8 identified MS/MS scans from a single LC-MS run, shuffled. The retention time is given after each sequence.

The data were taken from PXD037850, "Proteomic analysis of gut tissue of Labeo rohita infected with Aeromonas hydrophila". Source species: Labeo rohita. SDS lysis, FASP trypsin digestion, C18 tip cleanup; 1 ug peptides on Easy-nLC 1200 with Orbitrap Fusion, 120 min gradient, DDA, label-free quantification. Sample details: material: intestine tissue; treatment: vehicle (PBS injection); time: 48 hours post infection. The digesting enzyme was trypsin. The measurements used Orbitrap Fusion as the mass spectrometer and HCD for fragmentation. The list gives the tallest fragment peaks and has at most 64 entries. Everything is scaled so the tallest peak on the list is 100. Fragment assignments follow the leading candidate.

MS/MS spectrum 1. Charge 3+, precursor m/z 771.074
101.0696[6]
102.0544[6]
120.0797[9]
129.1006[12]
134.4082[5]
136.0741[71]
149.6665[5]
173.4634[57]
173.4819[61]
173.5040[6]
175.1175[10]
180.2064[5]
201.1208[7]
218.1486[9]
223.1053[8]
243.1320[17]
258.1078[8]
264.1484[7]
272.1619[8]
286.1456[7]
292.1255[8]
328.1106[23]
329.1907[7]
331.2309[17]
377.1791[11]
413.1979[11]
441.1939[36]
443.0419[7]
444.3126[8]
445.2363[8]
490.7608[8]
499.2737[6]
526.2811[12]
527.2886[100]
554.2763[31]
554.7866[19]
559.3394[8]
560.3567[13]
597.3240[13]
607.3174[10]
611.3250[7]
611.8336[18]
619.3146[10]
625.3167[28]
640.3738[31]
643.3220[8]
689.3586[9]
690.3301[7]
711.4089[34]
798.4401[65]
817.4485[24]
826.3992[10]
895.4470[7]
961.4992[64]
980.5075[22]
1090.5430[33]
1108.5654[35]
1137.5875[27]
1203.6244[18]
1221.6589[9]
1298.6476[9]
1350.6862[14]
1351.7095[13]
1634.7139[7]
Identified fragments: [(101.07, "immonium Q"), (102.05, "immonium E"), (136.07, "immonium Y"), (175.12, "y1"), (243.13, "int. LE"), (258.11, "int. QE"), (264.15, "y5^2+"), (292.13, "int. YQ"), (329.19, "y3"), (490.76, "b8^2+"), (527.29, "y5"), (554.79, "b9^2+"), (560.36, "b5"), (611.33, "b10^2+"), (640.37, "y6"), (711.41, "y7"), (798.44, "y8"), (817.45, "b7"), (961.50, "y9"), (980.51, "b8"), (1090.54, "y10"), (1108.57, "b9"), (1203.62, "y11"), (1221.66, "b10"), (1350.69, "b11")]
Proposed peptide: LPHLVQEYQLEYSALPTGPR
Match probability: 99%
tR = 77.2 min

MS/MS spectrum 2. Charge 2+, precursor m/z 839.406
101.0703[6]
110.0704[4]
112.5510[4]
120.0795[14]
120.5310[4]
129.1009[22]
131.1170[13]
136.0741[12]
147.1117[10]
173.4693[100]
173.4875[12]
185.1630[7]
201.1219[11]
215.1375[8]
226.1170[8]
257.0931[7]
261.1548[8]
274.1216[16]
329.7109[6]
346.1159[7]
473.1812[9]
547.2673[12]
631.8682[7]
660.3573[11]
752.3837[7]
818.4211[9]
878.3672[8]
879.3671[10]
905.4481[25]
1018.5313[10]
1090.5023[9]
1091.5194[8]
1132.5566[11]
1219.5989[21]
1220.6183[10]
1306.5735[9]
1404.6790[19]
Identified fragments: [(101.07, "immonium Q"), (129.10, "y1-H2O"), (147.11, "y1"), (274.12, "b2"), (346.12, "int. C(cam)GQ"), (547.27, "y5"), (660.36, "y6"), (818.42, "y8"), (905.45, "y9"), (1018.53, "y10"), (1132.56, "y11"), (1219.60, "y12"), (1404.68, "y14")]
Proposed peptide: LC(cam)GQSNLSSALGDLDK
Match probability: 90%
tR = 68.3 min

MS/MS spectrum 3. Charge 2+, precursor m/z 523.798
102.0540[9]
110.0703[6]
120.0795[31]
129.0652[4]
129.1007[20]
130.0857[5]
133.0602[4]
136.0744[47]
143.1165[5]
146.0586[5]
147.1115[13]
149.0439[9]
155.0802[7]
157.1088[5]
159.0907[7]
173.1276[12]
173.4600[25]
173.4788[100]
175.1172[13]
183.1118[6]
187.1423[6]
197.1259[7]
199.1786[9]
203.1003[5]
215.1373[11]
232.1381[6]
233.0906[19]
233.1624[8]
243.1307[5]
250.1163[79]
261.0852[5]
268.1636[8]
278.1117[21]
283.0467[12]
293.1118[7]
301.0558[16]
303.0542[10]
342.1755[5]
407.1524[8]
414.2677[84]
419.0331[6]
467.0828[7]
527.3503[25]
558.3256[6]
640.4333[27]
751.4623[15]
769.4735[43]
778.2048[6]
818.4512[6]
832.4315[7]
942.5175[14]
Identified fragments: [(102.05, "immonium E"), (129.10, "y1-H2O"), (130.09, "y1-NH3"), (136.07, "immonium Y"), (147.11, "y1"), (155.08, "int. PG"), (215.14, "int. EI-CO"), (243.13, "int. EI"), (250.12, "a2"), (261.09, "b2-NH3"), (268.16, "int. LPG"), (278.11, "b2"), (293.11, "int. YE"), (407.15, "b3"), (414.27, "y4"), (527.35, "y5"), (640.43, "y6"), (751.46, "y7-H2O"), (769.47, "y7")]
Proposed peptide: NYEILPGLK
Match probability: 99%
tR = 67.3 min

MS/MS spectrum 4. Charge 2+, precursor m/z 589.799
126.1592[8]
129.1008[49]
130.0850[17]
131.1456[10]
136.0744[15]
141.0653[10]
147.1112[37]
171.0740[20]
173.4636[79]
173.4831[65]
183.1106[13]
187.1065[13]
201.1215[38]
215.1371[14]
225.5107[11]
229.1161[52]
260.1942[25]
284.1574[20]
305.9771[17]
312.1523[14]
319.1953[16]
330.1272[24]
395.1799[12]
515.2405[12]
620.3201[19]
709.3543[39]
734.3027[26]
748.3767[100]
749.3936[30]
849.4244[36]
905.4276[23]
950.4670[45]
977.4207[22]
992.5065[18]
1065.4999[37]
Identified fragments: [(129.10, "y1-H2O"), (130.09, "y1-NH3"), (147.11, "y1"), (201.12, "a2"), (229.12, "b2"), (312.15, "b3-H2O"), (319.20, "y3"), (620.32, "y6"), (748.38, "y8"), (849.42, "y9"), (950.47, "y10"), (1065.50, "y11")]
Proposed peptide: IDTTGASDVTAK
Match probability: 99%
tR = 32.7 min

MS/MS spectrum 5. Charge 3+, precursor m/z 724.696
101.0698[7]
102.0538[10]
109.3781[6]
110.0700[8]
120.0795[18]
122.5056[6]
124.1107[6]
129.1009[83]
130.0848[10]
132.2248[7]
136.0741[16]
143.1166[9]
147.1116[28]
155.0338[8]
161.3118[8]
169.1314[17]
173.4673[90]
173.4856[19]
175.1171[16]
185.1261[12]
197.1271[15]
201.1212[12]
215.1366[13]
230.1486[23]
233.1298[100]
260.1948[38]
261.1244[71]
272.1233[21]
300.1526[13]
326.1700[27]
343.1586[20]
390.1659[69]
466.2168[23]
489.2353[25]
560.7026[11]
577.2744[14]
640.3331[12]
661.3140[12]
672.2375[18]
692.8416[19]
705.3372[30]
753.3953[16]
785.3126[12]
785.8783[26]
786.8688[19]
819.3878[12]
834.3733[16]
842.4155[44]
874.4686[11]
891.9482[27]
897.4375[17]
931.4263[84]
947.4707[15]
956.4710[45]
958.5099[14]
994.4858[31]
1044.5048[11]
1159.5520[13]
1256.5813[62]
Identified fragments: [(102.05, "immonium E"), (129.10, "y1-H2O"), (130.08, "y1-NH3"), (147.11, "y1"), (197.13, "b2-CH4SO"), (233.13, "a2"), (260.19, "y2"), (261.12, "b2"), (300.15, "int. LGE"), (326.17, "b3-CH4SO"), (390.17, "b3"), (466.22, "y9^2+"), (489.24, "b4"), (577.27, "y5"), (692.84, "y13^2+"), (705.34, "y7"), (785.88, "y15^2+"), (834.37, "y8"), (842.42, "y16^2+"), (891.95, "y17^2+"), (931.43, "y9"), (947.47, "y18-H2O^2+"), (956.47, "y18^2+"), (1044.50, "y10"), (1159.55, "y11"), (1256.58, "y12")]
Proposed peptide: M(ox)LEVLGEKPDLPEGASDDIK
Match probability: 99%
tR = 65.0 min

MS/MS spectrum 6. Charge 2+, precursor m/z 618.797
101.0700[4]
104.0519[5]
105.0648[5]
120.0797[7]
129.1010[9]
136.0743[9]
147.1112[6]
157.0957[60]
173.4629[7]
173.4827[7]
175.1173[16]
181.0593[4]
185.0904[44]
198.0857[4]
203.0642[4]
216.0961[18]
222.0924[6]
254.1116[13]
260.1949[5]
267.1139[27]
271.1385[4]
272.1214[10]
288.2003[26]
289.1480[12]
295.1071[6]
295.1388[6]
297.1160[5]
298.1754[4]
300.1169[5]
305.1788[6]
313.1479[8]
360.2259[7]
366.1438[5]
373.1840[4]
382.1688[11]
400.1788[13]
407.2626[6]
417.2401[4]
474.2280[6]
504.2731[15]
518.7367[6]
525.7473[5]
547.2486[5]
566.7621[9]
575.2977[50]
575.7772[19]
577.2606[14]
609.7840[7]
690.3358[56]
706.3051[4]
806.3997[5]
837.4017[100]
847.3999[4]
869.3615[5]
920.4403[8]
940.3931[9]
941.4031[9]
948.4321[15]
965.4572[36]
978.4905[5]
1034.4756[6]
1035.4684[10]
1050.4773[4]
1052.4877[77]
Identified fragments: [(101.07, "immonium Q"), (120.08, "immonium F"), (157.10, "a2"), (175.12, "y1"), (185.09, "b2"), (198.09, "int. SQ-H2O"), (216.10, "int. SQ"), (254.11, "b3-H2O"), (272.12, "b3"), (288.20, "y2"), (295.14, "int. PSQ-H2O"), (313.15, "int. PSQ"), (382.17, "b4-H2O"), (400.18, "b4"), (417.24, "y3"), (474.23, "y8-H2O^2+"), (504.27, "y4"), (547.25, "b5"), (566.76, "y10-NH3^2+"), (609.78, "precursor-H2O^2+"), (690.34, "y6"), (837.40, "y7"), (948.43, "y8-NH3"), (965.46, "y8"), (1034.48, "y9-H2O"), (1035.47, "y9-NH3"), (1052.49, "y9")]
Proposed peptide: SPSQFDASELR
Match probability: 99%
Likely co-fragmented peptide: MYAYEPSDMK/2 at m/z 617.76, with y1 147.11, b2 295.11, b3 366.14, y5 577.26, y6 706.31, y7 869.36, y8 940.39
tR = 49.0 min

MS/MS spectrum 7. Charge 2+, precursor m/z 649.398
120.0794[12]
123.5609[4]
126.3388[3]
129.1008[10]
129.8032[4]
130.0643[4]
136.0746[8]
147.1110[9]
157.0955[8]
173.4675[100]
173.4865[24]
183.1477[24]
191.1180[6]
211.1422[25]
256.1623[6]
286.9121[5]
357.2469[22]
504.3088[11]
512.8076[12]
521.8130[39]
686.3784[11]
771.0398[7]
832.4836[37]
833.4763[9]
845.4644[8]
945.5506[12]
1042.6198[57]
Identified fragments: [(120.08, "immonium F"), (129.10, "a2"), (147.11, "y1"), (157.10, "b2"), (183.15, "int. PL-CO"), (211.14, "int. PL"), (256.16, "b3"), (357.25, "y3"), (504.31, "y4"), (512.81, "y9-H2O^2+"), (521.81, "y9^2+"), (686.38, "int. PLTNIF"), (832.48, "y7"), (1042.62, "y9")]
Proposed peptide: VGVPLTNIFPLK
Match probability: 99%
tR = 89.0 min

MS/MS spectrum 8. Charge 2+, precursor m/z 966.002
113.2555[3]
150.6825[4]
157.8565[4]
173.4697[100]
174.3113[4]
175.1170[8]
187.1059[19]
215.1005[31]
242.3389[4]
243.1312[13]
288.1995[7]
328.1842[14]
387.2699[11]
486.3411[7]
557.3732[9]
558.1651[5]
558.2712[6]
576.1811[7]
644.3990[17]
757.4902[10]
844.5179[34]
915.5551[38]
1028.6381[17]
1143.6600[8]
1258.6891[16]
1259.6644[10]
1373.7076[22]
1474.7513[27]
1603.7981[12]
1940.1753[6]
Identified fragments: [(175.12, "y1"), (187.11, "a2"), (215.10, "b2"), (243.13, "int. IE"), (288.20, "y2"), (328.18, "b3"), (387.27, "y3"), (486.34, "y4"), (557.37, "y5"), (558.27, "b5"), (644.40, "y6"), (757.49, "y7"), (844.52, "y8"), (915.56, "y9"), (1028.64, "y10"), (1143.66, "y11"), (1258.69, "y12"), (1373.71, "y13"), (1474.75, "y14"), (1603.80, "y15")]
Proposed peptide: DVIETDDDLASLSAVVLR
Match probability: 99%
tR = 98.1 min